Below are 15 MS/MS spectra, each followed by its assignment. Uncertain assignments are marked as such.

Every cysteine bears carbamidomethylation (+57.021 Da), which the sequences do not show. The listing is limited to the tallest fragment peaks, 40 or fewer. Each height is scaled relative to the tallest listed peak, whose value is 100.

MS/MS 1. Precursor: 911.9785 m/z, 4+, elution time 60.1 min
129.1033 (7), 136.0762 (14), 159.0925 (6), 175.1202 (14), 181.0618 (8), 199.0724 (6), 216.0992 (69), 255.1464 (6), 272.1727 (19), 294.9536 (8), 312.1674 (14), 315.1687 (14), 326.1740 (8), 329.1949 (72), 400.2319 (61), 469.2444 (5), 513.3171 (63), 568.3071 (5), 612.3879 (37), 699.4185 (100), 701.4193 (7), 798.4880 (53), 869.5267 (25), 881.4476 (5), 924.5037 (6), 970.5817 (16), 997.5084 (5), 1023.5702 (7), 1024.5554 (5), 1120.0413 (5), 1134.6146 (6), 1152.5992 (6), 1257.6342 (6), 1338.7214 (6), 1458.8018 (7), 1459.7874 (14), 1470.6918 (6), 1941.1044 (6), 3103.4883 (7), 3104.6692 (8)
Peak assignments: {"y1 +R": 175.1202, "y2 +P": 272.1727, "y3 +G": 329.1949, "y4 +A": 400.2319, "y5 +L": 513.3171, "y6 +V": 612.3879, "y7 +S": 699.4185, "y8 +V": 798.4880, "y9 +A": 869.5267, "y10 +T": 970.5817, "y14": 1458.8018, "b2 +SQ": 216.0992, "b3 +V": 315.1687, "y2-NH3": 255.1464, "y3-NH3": 312.1674, "b2-NH3": 199.0724, "internal PVE": 326.1740, "internal PNEK": 469.2444, "immonium Y": 136.0762, "immonium W": 159.0925}
Proposed peptides:
  SQVPNEKVGWLVEWQDYKPVEYTAVSVLAGPR: probable, 90%
Molecular formula: C168H254N42O49 | Precursor error: +4.8 ppm

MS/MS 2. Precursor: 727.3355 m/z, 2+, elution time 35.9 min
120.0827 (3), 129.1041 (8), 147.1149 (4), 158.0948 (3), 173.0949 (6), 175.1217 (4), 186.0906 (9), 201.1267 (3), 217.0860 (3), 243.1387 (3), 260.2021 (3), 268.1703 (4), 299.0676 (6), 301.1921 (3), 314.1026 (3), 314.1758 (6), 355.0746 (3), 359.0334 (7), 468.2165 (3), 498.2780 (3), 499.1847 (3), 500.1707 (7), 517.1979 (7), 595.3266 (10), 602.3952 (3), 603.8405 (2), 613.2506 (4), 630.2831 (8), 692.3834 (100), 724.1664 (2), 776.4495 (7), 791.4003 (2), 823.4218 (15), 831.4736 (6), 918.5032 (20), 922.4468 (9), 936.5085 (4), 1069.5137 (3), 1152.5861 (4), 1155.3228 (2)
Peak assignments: {"y1 +R": 175.1217, "y4 +PPE": 498.2780, "y5 +P": 595.3266, "y6 +P": 692.3834, "y7 +M": 823.4218, "y8 +L": 936.5085, "y10 +SE": 1152.5861, "b2 +NA": 186.0906, "b5 +DSE": 517.1979, "b6 +L": 630.2831, "y8-H2O": 918.5032, "b5-H2O": 499.1847, "b5-NH3": 500.1707, "b6-NH3": 613.2506, "a2": 158.0948, "internal SE": 217.0860, "internal EL": 243.1387}
Proposed peptides:
  NADSELMPPPPER selected as M+1: probable, 90%
Molecular formula: C61H97N17O22S

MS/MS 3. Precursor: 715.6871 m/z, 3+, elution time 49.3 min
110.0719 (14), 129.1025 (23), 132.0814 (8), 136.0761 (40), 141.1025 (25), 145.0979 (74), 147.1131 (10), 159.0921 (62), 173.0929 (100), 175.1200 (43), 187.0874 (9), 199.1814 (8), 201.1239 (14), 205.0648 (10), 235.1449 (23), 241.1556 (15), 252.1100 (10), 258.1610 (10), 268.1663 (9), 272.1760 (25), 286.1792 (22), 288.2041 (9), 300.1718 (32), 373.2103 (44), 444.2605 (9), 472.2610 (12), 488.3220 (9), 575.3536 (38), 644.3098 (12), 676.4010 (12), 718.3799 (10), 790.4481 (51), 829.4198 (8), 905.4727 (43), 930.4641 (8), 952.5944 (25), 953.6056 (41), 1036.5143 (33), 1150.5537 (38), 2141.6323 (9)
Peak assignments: {"y1 +R": 175.1200, "y2 +L": 288.2041, "y4 +TV": 488.3220, "y5 +S": 575.3536, "y6 +T": 676.4010, "y7 +N": 790.4481, "y8 +D": 905.4727, "y9 +M": 1036.5143, "y10 +N": 1150.5537, "y11^2+ +H": 644.3098, "b2 +TA": 173.0929, "b3 +L": 286.1792, "b4 +W": 472.2610, "b3-H2O": 268.1663, "a2": 145.0979, "a4": 444.2605, "internal TV": 201.1239, "internal HN": 252.1100, "internal LW-CO": 272.1760, "internal LW": 300.1718, "immonium H": 110.0719, "immonium W": 159.0921}
Proposed peptides:
  TALWVATDHNMDNTSTVLR: confident, 99%
Molecular formula: C91H145N27O31S | Precursor error: +3.5 ppm

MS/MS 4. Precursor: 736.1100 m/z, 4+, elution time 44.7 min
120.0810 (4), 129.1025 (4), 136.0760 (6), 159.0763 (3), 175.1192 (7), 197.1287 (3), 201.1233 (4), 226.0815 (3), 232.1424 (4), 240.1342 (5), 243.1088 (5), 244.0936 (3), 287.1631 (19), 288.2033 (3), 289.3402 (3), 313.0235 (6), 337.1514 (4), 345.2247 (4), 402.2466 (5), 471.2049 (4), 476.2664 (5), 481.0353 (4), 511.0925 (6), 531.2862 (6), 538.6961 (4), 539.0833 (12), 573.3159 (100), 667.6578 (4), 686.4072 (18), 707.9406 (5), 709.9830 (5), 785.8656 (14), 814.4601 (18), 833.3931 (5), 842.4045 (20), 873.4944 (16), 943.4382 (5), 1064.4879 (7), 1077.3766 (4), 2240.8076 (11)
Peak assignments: {"y1 +R": 175.1192, "y2 +G": 232.1424, "y3 +L": 345.2247, "y4 +M": 476.2664, "y5 +P": 573.3159, "y5^2+": 287.1631, "y6 +L": 686.4072, "y7 +Q": 814.4601, "b13^2+": 785.8656, "b14^2+ +I": 842.4045, "b18^2+": 1064.4879, "b14-H2O^2+": 833.3931, "internal PV": 197.1287, "internal IS": 201.1233, "internal DQ": 244.0936}
Proposed peptides:
  EDQKPVMDDQRDLISNNEQLPMLGR: probable, 90%
Molecular formula: C121H201N37O44S2 | Precursor error: +1.3 ppm

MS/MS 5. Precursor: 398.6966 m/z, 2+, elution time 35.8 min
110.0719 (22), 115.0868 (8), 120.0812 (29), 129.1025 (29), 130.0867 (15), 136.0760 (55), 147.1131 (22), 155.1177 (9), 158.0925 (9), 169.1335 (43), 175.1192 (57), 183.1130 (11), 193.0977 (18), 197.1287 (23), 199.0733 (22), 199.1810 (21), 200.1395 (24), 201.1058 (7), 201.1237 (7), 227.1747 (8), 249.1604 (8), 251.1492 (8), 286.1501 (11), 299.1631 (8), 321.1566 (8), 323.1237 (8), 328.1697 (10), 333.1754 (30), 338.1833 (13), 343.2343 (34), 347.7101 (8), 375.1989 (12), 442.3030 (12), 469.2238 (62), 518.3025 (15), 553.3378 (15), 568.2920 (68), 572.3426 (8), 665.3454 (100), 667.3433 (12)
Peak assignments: {"y1 +R": 175.1192, "y2 +Y": 338.1833, "y3 +M": 469.2238, "y4 +V": 568.2920, "y5 +P": 665.3454, "y5^2+": 333.1754, "b3 +MPV": 328.1697, "y1-NH3": 158.0925, "y2-NH3": 321.1566, "a2": 201.1058, "internal PV-CO": 169.1335, "internal PV": 197.1287, "immonium Y": 136.0760}
Proposed peptides:
  MPVMYR: confident, 99%
Molecular formula: C35H57N9O8S2 | Precursor error: +1.9 ppm

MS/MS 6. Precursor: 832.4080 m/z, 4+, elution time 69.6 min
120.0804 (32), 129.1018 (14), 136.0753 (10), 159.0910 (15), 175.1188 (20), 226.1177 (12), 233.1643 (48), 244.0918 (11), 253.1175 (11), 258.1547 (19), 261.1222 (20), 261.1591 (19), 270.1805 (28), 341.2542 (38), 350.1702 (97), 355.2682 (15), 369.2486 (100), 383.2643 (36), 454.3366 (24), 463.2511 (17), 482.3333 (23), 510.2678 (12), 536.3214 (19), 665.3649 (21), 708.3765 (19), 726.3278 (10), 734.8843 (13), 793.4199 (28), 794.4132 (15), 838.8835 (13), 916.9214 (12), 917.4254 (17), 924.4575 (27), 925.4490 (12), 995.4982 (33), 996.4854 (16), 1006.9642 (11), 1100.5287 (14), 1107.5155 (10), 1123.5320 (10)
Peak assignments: {"y1 +R": 175.1188, "y4 +FLT": 536.3214, "y5 +E": 665.3649, "y6 +Q": 793.4199, "y7 +M": 924.4575, "y8 +A": 995.4982, "b2 +FL": 261.1591, "b14^2+": 726.3278, "b16^2+ +PQ": 838.8835, "b18^2+ +VG": 916.9214, "y2-H2O": 258.1547, "b20-H2O^2+": 1006.9642, "a2": 233.1643, "immonium F": 120.0804, "b18^2+ isotope": 917.4254}
Proposed peptides:
  FLSGTSPHGTNQHSPQVGPTATQAMQEFLTR selected as M+1: probable, 90%
Molecular formula: C143H221N43O47S

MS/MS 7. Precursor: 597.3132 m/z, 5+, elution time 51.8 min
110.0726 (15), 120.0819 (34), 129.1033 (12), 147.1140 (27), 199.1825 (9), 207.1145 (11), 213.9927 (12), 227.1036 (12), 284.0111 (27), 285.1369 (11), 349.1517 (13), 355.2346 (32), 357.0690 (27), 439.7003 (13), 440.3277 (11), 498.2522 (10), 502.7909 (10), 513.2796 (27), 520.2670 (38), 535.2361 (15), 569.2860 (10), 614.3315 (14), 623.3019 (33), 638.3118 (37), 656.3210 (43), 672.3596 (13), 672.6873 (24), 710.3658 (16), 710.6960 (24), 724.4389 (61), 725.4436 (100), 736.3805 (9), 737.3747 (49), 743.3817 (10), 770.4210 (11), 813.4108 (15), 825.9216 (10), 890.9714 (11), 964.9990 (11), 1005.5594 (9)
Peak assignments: {"y1 +K": 147.1140, "y8^2+": 502.7909, "y14^2+": 890.9714, "y16^3+ +SF": 672.3596, "y17^3+ +N": 710.3658, "y18^3+ +V": 743.3817, "b4": 498.2522, "b5 +A": 569.2860, "b6 +S": 656.3210, "y1-H2O": 129.1033, "y13-NH3^2+": 825.9216, "b6-H2O": 638.3118, "b7-H2O": 737.3747, "internal NSF": 349.1517, "immonium H": 110.0726, "immonium F": 120.0819, "y17^3+ isotope": 710.6960}
Proposed peptides:
  NVHFASVVNSFIEKENYHYVTILMK: probable, 90%
Molecular formula: C138H208N34O38S | Precursor error: +6.3 ppm

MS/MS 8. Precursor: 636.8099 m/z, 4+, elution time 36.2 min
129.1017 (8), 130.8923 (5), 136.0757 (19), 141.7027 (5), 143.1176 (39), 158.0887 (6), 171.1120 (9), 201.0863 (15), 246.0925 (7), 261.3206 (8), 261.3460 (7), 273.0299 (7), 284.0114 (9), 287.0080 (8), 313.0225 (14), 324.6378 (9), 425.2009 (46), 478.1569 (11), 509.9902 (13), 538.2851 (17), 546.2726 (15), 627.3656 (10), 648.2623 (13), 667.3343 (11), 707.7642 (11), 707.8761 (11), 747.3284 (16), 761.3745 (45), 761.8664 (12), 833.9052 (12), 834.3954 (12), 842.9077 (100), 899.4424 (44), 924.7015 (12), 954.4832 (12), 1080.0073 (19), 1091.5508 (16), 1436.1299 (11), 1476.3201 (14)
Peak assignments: {"y9": 954.4832, "y10 +H": 1091.5508, "y10^2+": 546.2726, "y12^2+ +EI": 667.3343, "y14^2+ +ST": 761.3745, "y15^2+ +Y": 842.9077, "y16^2+ +I": 899.4424, "y19^2+ +DM[+15.9949]V": 1080.0073, "b2 +AV": 171.1120, "b6": 648.2623, "b7 +V": 747.3284, "y1-H2O": 129.1017, "y15-H2O^2+": 833.9052, "y15-NH3^2+": 834.3954, "a2": 143.1176, "internal SQDM[+15.9949]": 478.1569, "immonium Y": 136.0757}
Proposed peptides:
  AVSQDM[+15.9949]VIYSTEIHYSSKGTPSK: probable, 90%
Molecular formula: C110H174N28O39S | Precursor error: -4.3 ppm

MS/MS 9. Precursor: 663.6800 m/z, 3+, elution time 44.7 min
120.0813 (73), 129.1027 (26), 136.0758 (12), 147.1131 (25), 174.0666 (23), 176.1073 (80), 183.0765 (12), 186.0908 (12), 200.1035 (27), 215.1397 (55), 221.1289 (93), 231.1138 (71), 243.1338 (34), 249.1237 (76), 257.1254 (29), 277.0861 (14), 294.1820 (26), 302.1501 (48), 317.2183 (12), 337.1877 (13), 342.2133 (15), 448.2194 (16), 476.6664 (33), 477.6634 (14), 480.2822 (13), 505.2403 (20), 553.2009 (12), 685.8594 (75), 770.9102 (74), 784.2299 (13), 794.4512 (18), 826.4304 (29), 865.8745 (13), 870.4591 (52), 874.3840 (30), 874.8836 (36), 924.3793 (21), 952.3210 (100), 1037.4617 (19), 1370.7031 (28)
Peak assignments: {"y1 +K": 147.1131, "y3 +AV": 317.2183, "y4 +Y": 480.2822, "y12": 1370.7031, "y12^2+": 685.8594, "y14^2+ +GL": 770.9102, "y16^2+ +AQ": 870.4591, "b2 +FT": 249.1237, "b4 +AQ": 448.2194, "b5 +G": 505.2403, "y1-H2O": 129.1027, "y15-NH3^2+": 826.4304, "b2-H2O": 231.1138, "b3-H2O": 302.1501, "a2": 221.1289, "internal AQ": 200.1035, "internal AQG": 257.1254, "immonium F": 120.0813, "immonium Y": 136.0758}
Proposed peptides:
  FTAQGLPDLNHSQVYAVK selected as M+1: probable, 90%
Molecular formula: C90H138N24O27

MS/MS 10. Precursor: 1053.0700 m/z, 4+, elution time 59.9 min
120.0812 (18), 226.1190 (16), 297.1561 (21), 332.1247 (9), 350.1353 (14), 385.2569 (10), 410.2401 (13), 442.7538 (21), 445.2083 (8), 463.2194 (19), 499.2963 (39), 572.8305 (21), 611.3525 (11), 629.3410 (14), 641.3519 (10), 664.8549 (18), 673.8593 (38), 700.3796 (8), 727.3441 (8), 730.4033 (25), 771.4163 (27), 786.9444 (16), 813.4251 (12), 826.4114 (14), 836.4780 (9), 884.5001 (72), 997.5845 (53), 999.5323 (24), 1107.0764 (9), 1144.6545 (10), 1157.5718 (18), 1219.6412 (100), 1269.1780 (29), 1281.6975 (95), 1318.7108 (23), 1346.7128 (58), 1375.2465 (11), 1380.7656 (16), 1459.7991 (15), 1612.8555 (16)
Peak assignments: {"y3 +PLR": 385.2569, "y5 +PE": 611.3525, "y9": 999.5323, "y12 +PGK": 1281.6975, "y12^2+": 641.3519, "y13 +V": 1380.7656, "y15 +TM": 1612.8555, "y21^2+": 1107.0764, "y23^2+ +PQ": 1219.6412, "y23^3+": 813.4251, "y24^2+ +V": 1269.1780, "y25^2+ +V": 1318.7108, "y26^2+ +L": 1375.2465, "b5": 629.3410, "b6 +A": 700.3796, "b7 +A": 771.4163, "b8 +I": 884.5001, "b8^2+": 442.7538, "b9 +I": 997.5845, "b9^2+": 499.2963, "b10 +F": 1144.6545, "b10^2+": 572.8305, "b12 +SD": 1346.7128, "b12^2+": 673.8593, "b13 +I": 1459.7991, "b13^2+": 730.4033, "b14^2+ +L": 786.9444, "b15^2+ +V": 836.4780, "b12-H2O^2+": 664.8549, "internal PQ": 226.1190, "internal PQA": 297.1561, "internal FSD-H2O": 332.1247, "internal FSD": 350.1353, "internal PQAL": 410.2401, "internal IFSD": 463.2194, "immonium F": 120.0812}
Proposed peptides:
  RFPLDAAIIFSDILVVPQALGMEVTMVPGKGPSFPEPLR selected as M+1: probable, 85%
Molecular formula: C195H311N47O52S2

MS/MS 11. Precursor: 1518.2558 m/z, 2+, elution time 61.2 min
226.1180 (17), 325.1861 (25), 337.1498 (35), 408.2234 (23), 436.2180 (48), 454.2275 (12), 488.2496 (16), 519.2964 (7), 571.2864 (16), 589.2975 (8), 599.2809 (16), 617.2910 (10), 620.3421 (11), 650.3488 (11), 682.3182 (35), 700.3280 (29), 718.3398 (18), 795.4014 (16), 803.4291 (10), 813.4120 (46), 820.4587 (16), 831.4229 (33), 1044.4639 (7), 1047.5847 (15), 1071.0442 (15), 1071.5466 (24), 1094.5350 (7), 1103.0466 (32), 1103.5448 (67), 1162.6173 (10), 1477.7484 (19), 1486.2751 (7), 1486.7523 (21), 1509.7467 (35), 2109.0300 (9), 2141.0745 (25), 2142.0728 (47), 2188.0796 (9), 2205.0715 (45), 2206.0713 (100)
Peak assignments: {"y4": 519.2964, "y5 +T": 620.3421, "y7 +SL": 820.4587, "y9 +QV": 1047.5847, "y19": 2205.0715, "y19^2+": 1103.0466, "b4": 454.2275, "b5 +Y": 617.2910, "b6 +T": 718.3398, "b7 +L": 831.4229, "y7-NH3": 803.4291, "y19-CH4SO": 2141.0745, "y19-CH4SO^2+": 1071.0442, "b3-H2O": 337.1498, "b4-H2O": 436.2180, "b5-H2O": 599.2809, "b6-H2O": 700.3280, "b7-H2O": 813.4120, "a5": 589.2975, "p-NH3^2+": 1509.7467, "internal PQ": 226.1180, "internal PQV": 325.1861, "internal PQVY": 488.2496, "y19-CH4SO^2+ isotope": 1071.5466, "y19^2+ isotope": 1103.5448, "y19-CH4SO isotope": 2142.0728, "y19 isotope": 2206.0713}
Proposed peptides:
  EPQVYTLPPSQEEM[+15.9949]TKNQVSLTCLVK: probable, 90%
Molecular formula: C131H215N33O45S2 | Precursor error: -0.7 ppm

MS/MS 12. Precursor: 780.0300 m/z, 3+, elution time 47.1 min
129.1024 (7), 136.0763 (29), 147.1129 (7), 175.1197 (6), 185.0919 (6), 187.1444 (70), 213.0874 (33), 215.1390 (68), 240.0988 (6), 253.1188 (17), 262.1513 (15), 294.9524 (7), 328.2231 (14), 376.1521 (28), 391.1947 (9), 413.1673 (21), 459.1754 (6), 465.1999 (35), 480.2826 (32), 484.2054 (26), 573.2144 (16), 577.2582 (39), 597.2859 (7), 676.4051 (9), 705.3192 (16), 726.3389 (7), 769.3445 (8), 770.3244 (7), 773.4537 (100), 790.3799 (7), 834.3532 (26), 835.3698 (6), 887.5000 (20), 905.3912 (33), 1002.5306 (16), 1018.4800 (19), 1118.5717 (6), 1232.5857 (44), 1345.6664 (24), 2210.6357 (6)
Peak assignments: {"y1 +R": 175.1197, "y2 +S": 262.1513, "y3 +E": 391.1947, "y5 +GE": 577.2582, "y6 +Q": 705.3192, "y7 +E": 834.3532, "y8 +A": 905.3912, "y9 +L": 1018.4800, "b2-H2O": 213.0874, "b4-H2O": 413.1673, "b5-H2O": 484.2054, "b6-H2O": 597.2859, "b7-H2O": 726.3389}
Proposed peptides:
  ETEAALEFAQ[+0.9840]TQLAEQGEESR: possible, 45%
  ETEAALEFAQTQ[+0.9840]LAEQGEESR: unlikely, 35%
  ETEAALEFAQTQLAEQGEESR selected as M+1: unlikely, 10%

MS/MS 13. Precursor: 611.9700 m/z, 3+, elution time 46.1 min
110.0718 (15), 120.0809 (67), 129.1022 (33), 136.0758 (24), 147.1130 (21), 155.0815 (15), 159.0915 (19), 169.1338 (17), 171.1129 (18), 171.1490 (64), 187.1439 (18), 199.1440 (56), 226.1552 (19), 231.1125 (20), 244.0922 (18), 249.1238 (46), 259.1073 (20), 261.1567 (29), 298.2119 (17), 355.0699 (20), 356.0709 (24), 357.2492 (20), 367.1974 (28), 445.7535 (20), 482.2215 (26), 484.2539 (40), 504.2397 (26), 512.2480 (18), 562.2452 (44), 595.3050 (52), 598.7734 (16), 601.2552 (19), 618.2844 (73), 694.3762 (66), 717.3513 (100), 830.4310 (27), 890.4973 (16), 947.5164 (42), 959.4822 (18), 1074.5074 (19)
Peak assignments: {"y1 +K": 147.1130, "y2 +N": 261.1567, "y4 +NE": 504.2397, "y5 +N": 618.2844, "y6 +V": 717.3513, "y7 +I": 830.4310, "y8 +E": 959.4822, "y9 +D": 1074.5074, "b2 +VV": 199.1440, "b3 +V": 298.2119, "y1-H2O": 129.1022, "y5-NH3": 601.2552, "b6-NH3": 595.3050, "a2": 171.1490, "internal VA": 171.1129, "internal EN": 244.0922, "immonium F": 120.0809}
Proposed peptides:
  VVVAENFDEIVNNENK selected as M+1: likely, 70%
  VVVAEN[+0.9840]FDEIVNNENK: unlikely, 20%
Deamidation and a 13C precursor both add about 1 Da.

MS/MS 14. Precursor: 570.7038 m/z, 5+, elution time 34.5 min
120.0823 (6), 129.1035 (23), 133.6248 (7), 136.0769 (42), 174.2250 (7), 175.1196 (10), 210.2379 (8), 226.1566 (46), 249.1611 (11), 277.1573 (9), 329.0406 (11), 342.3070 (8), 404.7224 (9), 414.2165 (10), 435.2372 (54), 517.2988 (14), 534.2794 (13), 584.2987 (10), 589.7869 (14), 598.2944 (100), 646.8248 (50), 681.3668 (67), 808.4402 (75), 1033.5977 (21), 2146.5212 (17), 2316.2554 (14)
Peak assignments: {"y1 +R": 175.1196, "y3 +PY": 435.2372, "y4 +Y": 598.2944, "y6 +PL": 808.4402, "y6^2+": 404.7224, "y8 +PK": 1033.5977, "y8^2+": 517.2988, "y11^2+ +AEQ": 681.3668, "b2 +YI": 277.1573, "b3 +H": 414.2165, "b11^2+": 646.8248, "b10-NH3^2+": 589.7869, "a2": 249.1611, "internal KP": 226.1566, "immonium Y": 136.0769}
Proposed peptides:
  YIHKPTNPDEPPVAEQPKPLYPYR: probable, 90%
Molecular formula: C133H197N33O37 | Precursor error: +9.7 ppm

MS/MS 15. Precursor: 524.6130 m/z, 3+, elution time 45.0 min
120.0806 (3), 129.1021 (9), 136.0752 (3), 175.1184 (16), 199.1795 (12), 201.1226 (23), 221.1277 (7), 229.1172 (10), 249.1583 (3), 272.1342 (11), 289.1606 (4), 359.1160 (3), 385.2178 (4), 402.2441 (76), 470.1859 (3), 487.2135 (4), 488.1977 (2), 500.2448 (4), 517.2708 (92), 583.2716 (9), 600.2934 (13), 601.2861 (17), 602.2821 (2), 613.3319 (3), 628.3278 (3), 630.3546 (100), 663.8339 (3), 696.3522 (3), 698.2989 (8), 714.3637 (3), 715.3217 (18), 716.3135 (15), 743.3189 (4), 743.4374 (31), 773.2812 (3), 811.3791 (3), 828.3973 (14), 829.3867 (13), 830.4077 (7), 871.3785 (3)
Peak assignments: {"y1 +R": 175.1184, "y2 +N": 289.1606, "y3 +L": 402.2441, "y4 +D": 517.2708, "y5 +I": 630.3546, "y6 +L": 743.4374, "b2 +DI": 229.1172, "b5 +KDE": 601.2861, "b6 +N[+0.9840]": 716.3135, "b7 +I": 829.3867, "y2-NH3": 272.1342, "y3-NH3": 385.2178, "y4-NH3": 500.2448, "y5-NH3": 613.3319, "b5-H2O": 583.2716, "b6-H2O": 698.2989, "b7-H2O": 811.3791, "a2": 201.1226, "internal KDEN[+0.9840]": 488.1977}
Proposed peptides:
  DIKDEN[+0.9840]ILIDLNR: probable, 95%
Molecular formula: C67H114N18O25 | Precursor error: -2.0 ppm

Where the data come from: Derived from Homo sapiens. The enzyme used for digestion was trypsin. The fragmentation method was HCD.